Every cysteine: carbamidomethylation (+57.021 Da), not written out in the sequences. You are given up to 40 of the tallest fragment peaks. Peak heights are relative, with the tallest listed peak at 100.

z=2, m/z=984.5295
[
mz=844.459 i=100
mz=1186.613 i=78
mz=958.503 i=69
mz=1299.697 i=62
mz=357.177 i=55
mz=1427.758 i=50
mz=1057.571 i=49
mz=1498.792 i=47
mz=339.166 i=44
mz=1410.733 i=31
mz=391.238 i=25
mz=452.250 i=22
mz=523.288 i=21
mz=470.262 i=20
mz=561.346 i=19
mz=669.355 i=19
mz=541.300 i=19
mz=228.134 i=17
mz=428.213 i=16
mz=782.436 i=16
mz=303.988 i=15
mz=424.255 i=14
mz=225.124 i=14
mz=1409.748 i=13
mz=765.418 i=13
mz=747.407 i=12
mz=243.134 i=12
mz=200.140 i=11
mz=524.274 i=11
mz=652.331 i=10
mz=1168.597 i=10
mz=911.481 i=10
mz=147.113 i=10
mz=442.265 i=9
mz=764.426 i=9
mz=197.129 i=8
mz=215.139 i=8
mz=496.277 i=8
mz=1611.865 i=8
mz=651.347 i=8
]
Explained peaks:
| m/z | ion |
|---|---|
| 147.113 | y1 |
| 200.140 | LN-CO internal |
| 215.139 | a2 |
| 225.124 | b2-H2O |
| 228.134 | LN internal |
| 243.134 | b2 |
| 339.166 | b3-H2O |
| 357.177 | b3 |
| 391.238 | y3 |
| 442.265 | a4 |
| 452.250 | b4-H2O |
| 470.262 | b4 |
| 523.288 | b5-H2O |
| 524.274 | b5-NH3 |
| 541.300 | b5 |
| 561.346 | y5 |
| 651.347 | b6-H2O |
| 652.331 | b6-NH3 |
| 669.355 | b6 |
| 747.407 | y7 |
| 764.426 | b7-H2O |
| 765.418 | b7-NH3 |
| 782.436 | b7 |
| 844.459 | y8 |
| 911.481 | b8 |
| 958.503 | y9 |
| 1057.571 | y10 |
| 1168.597 | y11-H2O |
| 1186.613 | y11 |
| 1299.697 | y12 |
| 1409.748 | y13-H2O |
| 1410.733 | y13-NH3 |
| 1427.758 | y13 |
| 1498.792 | y14 |
| 1611.865 | y15 |
Ranking: {"ELNLAQLEVNPGEGIMLK": "high, 99%"}
Molecular formula: C86H146N22O28S
Theoretical neutral mass: 1967.0398 Da
Matched intensity: 94%
Cleavages seen: 13 of 17
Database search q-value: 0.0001
Protein match: Solute carrier family 3 member 2b isoform X1 (slc3a2b, A0ACD6B586)
Location: 482-499
Measured neutral mass: 1967.044 Da
Order not shown by the fragments: E1-L2, G12-E13, G14-I15, M16-L17

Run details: The sample under study is from Danio rerio. Outer segments isolated from dissected retinae, sucrose gradient enrichment, iST kit digestion (trypsin), iRT spike-in; nanoLC C18 (M-Class) on Q Exactive HF-X, DDA top20 HCD, label-free quantification. Conditions of this sample: material: photoreceptor outer segments (retina); genotype: bbs1 knockout; time: adult, 5 months; extract: sucrose gradient enriched outer segments. Protease for the digest: trypsin. The method of fragmentation was HCD.